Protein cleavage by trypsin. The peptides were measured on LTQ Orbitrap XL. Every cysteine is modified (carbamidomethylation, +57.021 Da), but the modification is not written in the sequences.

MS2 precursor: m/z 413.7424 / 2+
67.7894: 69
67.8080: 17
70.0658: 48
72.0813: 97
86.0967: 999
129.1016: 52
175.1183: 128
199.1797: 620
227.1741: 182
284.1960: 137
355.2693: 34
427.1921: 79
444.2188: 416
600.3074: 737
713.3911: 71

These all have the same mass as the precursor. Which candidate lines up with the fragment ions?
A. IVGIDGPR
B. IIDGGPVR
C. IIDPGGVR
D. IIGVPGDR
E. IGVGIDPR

D

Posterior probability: 0.99
Fragment matches: 70.0658 imm P, 72.0813 imm V, 86.0967 imm L/I, 175.1183 y1, 199.1797 a2, 227.1741 b2, 284.1960 b3, 427.1921 y4-17, 444.2188 y4, 600.3074 y6, 713.3911 y7